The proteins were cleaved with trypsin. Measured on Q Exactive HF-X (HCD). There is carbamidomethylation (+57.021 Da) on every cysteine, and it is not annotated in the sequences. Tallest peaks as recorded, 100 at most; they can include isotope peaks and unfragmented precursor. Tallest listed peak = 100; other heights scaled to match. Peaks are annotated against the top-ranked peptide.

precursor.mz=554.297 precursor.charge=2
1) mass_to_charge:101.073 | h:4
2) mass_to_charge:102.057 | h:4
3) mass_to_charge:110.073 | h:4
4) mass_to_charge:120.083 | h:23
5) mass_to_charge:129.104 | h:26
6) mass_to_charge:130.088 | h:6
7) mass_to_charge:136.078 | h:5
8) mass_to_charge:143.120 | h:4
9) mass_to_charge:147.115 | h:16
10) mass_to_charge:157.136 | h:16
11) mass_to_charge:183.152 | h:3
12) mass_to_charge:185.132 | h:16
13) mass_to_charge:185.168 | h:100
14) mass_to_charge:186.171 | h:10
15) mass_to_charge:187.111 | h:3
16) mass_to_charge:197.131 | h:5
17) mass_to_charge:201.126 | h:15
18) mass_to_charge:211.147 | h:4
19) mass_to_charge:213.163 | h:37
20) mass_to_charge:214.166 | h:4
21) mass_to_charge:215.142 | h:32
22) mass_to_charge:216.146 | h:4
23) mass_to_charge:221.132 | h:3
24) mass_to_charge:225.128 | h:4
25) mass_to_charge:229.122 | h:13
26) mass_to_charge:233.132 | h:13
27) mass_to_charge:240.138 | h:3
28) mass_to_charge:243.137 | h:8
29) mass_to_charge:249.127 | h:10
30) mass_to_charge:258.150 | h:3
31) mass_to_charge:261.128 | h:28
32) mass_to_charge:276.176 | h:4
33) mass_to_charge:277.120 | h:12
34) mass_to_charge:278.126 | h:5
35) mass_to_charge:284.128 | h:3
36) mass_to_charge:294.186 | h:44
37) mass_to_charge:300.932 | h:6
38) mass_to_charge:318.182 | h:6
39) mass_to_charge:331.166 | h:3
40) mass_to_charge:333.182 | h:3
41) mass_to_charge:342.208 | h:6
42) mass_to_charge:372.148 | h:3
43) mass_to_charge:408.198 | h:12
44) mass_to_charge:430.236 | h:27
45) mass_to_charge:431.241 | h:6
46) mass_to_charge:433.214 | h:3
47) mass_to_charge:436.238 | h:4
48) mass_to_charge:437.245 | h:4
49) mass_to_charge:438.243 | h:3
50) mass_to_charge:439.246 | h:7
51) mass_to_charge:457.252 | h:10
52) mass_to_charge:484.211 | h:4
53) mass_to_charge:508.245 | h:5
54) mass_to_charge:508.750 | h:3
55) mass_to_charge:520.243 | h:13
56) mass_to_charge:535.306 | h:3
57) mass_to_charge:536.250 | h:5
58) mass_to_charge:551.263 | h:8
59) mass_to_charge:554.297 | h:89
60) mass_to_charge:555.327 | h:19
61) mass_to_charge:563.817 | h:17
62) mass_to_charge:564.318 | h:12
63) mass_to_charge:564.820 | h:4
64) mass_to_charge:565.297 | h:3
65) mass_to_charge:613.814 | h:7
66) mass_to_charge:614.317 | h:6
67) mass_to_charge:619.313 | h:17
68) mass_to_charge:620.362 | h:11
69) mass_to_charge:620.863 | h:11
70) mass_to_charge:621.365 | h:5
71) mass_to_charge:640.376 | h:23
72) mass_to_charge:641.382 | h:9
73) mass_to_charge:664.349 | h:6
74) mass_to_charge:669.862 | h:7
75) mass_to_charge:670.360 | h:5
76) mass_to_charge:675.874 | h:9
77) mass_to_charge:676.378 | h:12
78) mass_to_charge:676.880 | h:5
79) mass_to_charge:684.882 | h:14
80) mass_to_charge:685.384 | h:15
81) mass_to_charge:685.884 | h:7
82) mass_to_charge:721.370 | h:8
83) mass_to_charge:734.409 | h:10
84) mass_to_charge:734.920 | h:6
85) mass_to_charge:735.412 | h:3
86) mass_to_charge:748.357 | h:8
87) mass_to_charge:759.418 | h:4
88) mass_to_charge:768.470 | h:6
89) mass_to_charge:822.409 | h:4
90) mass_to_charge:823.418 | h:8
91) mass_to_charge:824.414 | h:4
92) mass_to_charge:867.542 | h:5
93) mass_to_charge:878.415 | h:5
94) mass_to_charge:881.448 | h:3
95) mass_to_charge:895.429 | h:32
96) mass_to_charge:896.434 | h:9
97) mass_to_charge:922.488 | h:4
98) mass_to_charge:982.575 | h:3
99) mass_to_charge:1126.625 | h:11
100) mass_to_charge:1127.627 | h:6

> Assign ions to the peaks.
147.12 = y1+ +K, 318.18 = y3+ +NG, 433.21 = y4+ +D, 520.24 = y5+ +S, 619.31 = y6+ +V, 748.36 = y7+ +E, 895.43 = y8+ +F, 213.16 = b2+ +VI, 129.10 = y1-H2O+, 130.09 = y1-NH3+, 187.11 = y2-NH3+, 185.17 = a2+, 554.30 = p++, 102.06 = E immonium, 120.08 = F immonium, 186.17 = a2+ isotope, 214.17 = b2+ isotope, 896.43 = y8+ isotope

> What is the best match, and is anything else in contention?
VIFEVSDNGK
P(correct): 99%